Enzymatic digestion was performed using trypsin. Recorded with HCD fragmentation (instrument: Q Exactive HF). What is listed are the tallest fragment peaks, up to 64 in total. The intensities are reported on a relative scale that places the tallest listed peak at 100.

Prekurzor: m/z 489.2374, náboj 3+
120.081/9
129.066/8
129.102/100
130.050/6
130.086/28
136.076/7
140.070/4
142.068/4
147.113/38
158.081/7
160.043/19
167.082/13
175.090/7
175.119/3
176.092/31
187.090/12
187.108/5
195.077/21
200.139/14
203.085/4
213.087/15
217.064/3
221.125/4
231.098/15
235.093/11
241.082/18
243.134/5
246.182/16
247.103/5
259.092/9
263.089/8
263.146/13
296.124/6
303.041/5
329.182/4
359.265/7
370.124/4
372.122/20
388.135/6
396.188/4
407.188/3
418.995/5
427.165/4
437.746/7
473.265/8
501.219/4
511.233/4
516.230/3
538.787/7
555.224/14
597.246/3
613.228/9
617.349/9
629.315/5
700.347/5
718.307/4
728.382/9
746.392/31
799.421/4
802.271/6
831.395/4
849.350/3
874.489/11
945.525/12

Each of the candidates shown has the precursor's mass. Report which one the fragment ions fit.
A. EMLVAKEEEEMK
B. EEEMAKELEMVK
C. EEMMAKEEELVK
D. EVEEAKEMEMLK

It is C, EEMMAKEEELVK.

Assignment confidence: almost certain, 99%
Interpreted peaks: 129.102 is y1-H2O | 130.086 is y1-NH3 | 147.113 is y1 | 231.098 is a2 | 241.082 is b2-H2O | 246.182 is y2 | 259.092 is b2 | 329.182 is int AKE | 359.265 is y3 | 370.124 is int EEE-H2O | 372.122 is b3-H2O | 388.135 is int EEE | 437.746 is y7^2+ | 473.265 is y8^2+ | 501.219 is int EEEL | 516.230 is int KEEE | 538.787 is y9^2+ | 617.349 is y5 | 728.382 is y6-H2O | 746.392 is y6 | 849.350 is b7 | 874.489 is y7 | 945.525 is y8